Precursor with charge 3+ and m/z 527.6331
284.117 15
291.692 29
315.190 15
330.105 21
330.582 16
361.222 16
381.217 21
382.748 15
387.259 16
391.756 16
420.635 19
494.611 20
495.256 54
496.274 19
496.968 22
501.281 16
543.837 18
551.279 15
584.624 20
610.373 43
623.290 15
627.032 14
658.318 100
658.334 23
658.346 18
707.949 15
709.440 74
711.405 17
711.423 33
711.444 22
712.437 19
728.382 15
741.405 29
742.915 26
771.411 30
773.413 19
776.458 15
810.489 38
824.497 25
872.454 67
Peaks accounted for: 381.217 y(3), 494.611 y(12)(3+), 495.256 y(4), 610.373 b(5), 658.318 y(5), 709.440 b(6), 711.423 internal PKWVVT, 741.405 y(12)(2+), 771.411 y(6), 810.489 b(7), 872.454 y(7)
ID: VPKWVVTLYNSKF (almost certain, 99%)
Mods: none
Calculated monoisotopic mass: 1579.8762 Da
Cleavages seen: 7 of 12
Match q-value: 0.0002
Protein match: Dehydrogenase/reductase SDR family member 1 (Dhrs1, Q99L04)
Protein positions: 301-313
Protein's organism: Mus musculus
Measured neutral mass: 1579.877 Da
Order not fixed by the main ion series: P2-V5, S11-F13

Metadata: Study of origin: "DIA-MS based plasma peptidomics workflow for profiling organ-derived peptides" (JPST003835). The sample material stems from Mus musculus. Conditions of this sample: material: liver; extract: endogenous peptide extract. Which protease was used? None; the peptides were measured undigested. The mass spectrometer was timsTOF HT.